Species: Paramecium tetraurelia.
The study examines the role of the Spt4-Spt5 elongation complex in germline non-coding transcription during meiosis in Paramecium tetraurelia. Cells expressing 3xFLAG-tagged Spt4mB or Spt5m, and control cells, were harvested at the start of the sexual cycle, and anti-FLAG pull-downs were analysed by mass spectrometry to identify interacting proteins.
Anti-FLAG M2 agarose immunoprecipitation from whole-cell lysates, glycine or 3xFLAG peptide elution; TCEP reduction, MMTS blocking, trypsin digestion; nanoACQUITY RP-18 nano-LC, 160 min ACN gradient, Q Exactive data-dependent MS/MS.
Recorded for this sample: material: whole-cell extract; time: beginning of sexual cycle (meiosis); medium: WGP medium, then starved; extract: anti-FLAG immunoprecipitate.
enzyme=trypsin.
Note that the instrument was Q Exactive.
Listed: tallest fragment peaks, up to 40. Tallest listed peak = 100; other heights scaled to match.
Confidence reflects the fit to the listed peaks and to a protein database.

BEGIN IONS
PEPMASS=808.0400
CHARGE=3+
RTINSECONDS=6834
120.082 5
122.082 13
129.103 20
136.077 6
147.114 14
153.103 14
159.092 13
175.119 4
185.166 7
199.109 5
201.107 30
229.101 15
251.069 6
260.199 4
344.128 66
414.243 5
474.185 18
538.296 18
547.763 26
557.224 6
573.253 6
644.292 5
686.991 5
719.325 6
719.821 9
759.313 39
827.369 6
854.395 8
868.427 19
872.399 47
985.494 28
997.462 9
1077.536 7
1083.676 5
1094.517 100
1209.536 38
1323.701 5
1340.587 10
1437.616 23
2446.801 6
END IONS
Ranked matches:
#1 DDKDVADILPMDPETNDMFIK [firm]
Modified residues: none; Elemental formula: C104H164N24O38S2; Calculated mass: 2421.1080 Da; Precursor mass error: -4.0 ppm; Cleavages seen: 14 of 20; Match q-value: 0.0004; Precursor neutral mass: 2421.098 Da; Order not shown by the fragments: D1-D4, T15-D17, M18-F19
What each peak is:
* 120.082 = F immonium
* 129.103 = y1-H2O
* 147.114 = y1
* 201.107 = internal PM-CO
* 229.101 = internal PM
* 260.199 = y2
* 344.128 = internal PMD
* 474.185 = b4
* 538.296 = y4
* 547.763 = y9^2+
* 557.224 = internal PETND
* 573.253 = b5
* 644.292 = b6
* 719.325 = y12^2+
* 719.821 = y12^2+ 13C
* 759.313 = b7
* 854.395 = b8-H2O
* 868.427 = y7
* 872.399 = b8
* 985.494 = b9
* 997.462 = y8
* 1094.517 = y9
* 1209.536 = y10
* 1340.587 = y11
* 1437.616 = y12